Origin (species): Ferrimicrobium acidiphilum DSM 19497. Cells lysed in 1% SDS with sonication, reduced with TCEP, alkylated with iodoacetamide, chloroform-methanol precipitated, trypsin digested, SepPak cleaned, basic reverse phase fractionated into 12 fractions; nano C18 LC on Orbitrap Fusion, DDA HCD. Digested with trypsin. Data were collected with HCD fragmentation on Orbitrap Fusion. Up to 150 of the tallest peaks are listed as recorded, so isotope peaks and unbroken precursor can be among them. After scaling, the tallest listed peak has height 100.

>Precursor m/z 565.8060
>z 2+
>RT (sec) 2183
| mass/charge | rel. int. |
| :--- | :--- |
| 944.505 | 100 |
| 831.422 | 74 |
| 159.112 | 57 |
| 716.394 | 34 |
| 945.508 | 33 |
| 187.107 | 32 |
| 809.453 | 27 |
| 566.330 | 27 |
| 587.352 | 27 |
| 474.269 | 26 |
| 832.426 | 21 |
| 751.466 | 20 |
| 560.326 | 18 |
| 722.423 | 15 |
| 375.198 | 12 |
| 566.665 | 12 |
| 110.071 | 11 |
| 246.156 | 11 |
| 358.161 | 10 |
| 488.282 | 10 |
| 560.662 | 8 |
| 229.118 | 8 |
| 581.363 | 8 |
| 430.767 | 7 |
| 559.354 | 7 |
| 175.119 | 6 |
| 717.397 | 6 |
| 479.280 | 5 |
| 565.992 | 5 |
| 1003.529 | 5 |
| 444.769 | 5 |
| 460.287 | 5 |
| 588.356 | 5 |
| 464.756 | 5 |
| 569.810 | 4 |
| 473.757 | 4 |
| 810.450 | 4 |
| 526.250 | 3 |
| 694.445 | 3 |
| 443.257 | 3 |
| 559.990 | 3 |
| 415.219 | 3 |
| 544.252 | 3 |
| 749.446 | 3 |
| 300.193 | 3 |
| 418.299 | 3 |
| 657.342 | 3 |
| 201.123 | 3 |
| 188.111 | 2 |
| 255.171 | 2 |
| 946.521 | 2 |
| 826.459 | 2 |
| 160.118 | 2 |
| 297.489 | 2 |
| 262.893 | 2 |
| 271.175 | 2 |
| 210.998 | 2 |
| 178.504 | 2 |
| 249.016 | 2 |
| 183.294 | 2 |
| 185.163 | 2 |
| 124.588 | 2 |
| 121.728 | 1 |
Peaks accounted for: 175.119 y_1 +R, 246.156 y_2 +A, 375.198 y_3 +E, 474.269 y_4 +V, 587.352 y_5 +L, 716.394 y_6 +Q(+0.98), 831.422 y_7 +D, 944.505 y_8 +L, 187.107 b_2 +SV, 300.193 b_3 +L, 415.219 b_4 +D, 657.342 b_6 +Q(+0.98)L, 526.250 b_5-H2O, 159.112 a_2, 201.123 int LD-CO, 229.118 int LD, 358.161 int LDQ(+0.98), 160.118 a_2 isotope, 188.111 b_2 isotope, 588.356 y_5 isotope, 717.397 y_6 isotope, 832.426 y_7 isotope, 945.508 y_8 isotope
Potential peptides: {"SVLDQ(+0.98)LVEAR": "99%"}
Modifications: deamidation on Q5; Chemical formula: C48H83N13O18; Theoretical neutral mass: 1129.5979 Da; Mass error: -0.4 ppm; Protein's organism: Ferrimicrobium acidiphilum; Precursor neutral mass: 1129.597 Da